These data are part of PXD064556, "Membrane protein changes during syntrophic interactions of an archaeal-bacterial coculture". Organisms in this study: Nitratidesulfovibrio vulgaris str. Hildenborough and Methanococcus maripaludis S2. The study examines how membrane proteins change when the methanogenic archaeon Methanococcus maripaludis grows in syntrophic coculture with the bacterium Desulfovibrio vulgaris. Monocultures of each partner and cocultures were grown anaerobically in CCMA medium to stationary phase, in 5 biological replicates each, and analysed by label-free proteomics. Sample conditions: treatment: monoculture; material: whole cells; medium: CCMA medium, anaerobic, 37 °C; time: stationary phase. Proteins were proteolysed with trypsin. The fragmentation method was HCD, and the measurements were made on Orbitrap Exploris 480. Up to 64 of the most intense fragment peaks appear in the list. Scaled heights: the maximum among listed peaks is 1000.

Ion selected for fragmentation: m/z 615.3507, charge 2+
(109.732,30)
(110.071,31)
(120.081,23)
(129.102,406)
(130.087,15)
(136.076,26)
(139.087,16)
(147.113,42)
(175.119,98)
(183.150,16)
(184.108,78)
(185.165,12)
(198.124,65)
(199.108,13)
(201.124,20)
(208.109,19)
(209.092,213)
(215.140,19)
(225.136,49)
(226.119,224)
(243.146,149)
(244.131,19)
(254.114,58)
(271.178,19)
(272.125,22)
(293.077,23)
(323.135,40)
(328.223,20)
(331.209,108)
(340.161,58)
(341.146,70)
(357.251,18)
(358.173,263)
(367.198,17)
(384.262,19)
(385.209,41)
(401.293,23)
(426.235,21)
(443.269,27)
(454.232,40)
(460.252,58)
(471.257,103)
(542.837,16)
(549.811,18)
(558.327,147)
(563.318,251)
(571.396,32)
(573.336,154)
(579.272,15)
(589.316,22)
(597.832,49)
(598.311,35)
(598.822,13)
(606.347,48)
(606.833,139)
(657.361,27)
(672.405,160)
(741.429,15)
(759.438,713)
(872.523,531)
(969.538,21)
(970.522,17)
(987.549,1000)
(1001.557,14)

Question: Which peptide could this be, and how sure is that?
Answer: NKDISVIEGVR
Conf.: high

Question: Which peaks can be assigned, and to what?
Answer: y(1) = 175.119, internal-IS = 201.124, b(2)-H2O = 225.136, b(2)-NH3 = 226.119, b(2) = 243.146, internal-KD = 244.131, y(3) = 331.209, b(3)-H2O = 340.161, b(3)-NH3 = 341.146, b(3) = 358.173, b(4)-NH3 = 454.232, y(4) = 460.252, b(4) = 471.257, y(10)-NH3²⁺ = 549.811, y(10)²⁺ = 558.327, y(5) = 573.336, parent-H2O²⁺ = 606.347, parent-NH3²⁺ = 606.833, b(6) = 657.361, y(6) = 672.405, y(7)-H2O = 741.429, y(7) = 759.438, y(8) = 872.523, y(9)-H2O = 969.538, y(9)-NH3 = 970.522, y(9) = 987.549

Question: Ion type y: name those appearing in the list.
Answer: y1, y3, y4, y5, y6, y7, y8, y9 and y10.